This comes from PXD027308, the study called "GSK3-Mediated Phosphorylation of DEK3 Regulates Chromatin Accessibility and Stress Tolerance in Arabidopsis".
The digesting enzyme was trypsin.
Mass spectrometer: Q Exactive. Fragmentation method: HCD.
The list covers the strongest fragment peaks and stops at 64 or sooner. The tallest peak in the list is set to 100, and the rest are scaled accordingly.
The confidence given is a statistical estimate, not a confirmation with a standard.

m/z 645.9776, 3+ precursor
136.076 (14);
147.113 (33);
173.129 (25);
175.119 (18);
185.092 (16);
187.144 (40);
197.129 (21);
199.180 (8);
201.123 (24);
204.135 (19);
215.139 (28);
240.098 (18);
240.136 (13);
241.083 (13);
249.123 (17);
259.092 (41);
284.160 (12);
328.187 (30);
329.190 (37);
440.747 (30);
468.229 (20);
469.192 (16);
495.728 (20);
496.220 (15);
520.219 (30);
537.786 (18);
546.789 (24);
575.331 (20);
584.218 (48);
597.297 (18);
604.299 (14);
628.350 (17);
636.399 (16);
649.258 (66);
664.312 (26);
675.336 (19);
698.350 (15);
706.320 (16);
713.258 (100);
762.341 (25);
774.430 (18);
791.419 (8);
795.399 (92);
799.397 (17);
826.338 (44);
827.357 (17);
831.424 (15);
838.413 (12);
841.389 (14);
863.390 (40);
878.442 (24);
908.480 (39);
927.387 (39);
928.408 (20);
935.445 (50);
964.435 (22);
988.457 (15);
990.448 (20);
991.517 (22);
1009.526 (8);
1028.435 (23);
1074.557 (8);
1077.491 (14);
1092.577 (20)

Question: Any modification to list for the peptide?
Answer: Yes, report oxidation on M14 and oxidation on M15.

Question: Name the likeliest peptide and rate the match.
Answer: LSVTHEQITTLEDM[+15.9949]M[+15.9949]R (prob. 0.99)

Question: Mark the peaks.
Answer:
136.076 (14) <none>;
147.113 (33) <none>;
173.129 (25) <a2>;
175.119 (18) <y1>;
185.092 (16) <none>;
187.144 (40) <none>;
197.129 (21) <none>;
199.180 (8) <none>;
201.123 (24) <b2>;
204.135 (19) <none>;
215.139 (28) <none>;
240.098 (18) <none>;
240.136 (13) <none>;
241.083 (13) <none>;
249.123 (17) <none>;
259.092 (41) <none>;
284.160 (12) <none>;
328.187 (30) <none>;
329.190 (37) <none>;
440.747 (30) <none>;
468.229 (20) <none>;
469.192 (16) <y3>;
495.728 (20) <none>;
496.220 (15) <none>;
520.219 (30) <y4-64>;
537.786 (18) <none>;
546.789 (24) <b10-18(2+)>;
575.331 (20) <none>;
584.218 (48) <y4>;
597.297 (18) <none>;
604.299 (14) <none>;
628.350 (17) <none>;
636.399 (16) <none>;
649.258 (66) <y5-64>;
664.312 (26) <none>;
675.336 (19) <none>;
698.350 (15) <none>;
706.320 (16) <none>;
713.258 (100) <y5>;
762.341 (25) <y6-64>;
774.430 (18) <none>;
791.419 (8) <none>;
795.399 (92) <b7>;
799.397 (17) <none>;
826.338 (44) <y6>;
827.357 (17) <none>;
831.424 (15) <none>;
838.413 (12) <none>;
841.389 (14) <none>;
863.390 (40) <y7-64>;
878.442 (24) <none>;
908.480 (39) <b8>;
927.387 (39) <y7>;
928.408 (20) <none>;
935.445 (50) <none>;
964.435 (22) <y8-64>;
988.457 (15) <none>;
990.448 (20) <none>;
991.517 (22) <b9-18>;
1009.526 (8) <b9>;
1028.435 (23) <y8>;
1074.557 (8) <none>;
1077.491 (14) <none>;
1092.577 (20) <b10-18>

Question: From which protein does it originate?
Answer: Sister-chromatid cohesion protein 3 (SCC3, O82265), residues 253 to 268.

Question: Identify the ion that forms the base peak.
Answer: m/z 713.258 corresponds to y5, i.e. the last 5 residues (EDMMR), charge 1+.

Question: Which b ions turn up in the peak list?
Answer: b2, b7, b8 and b9.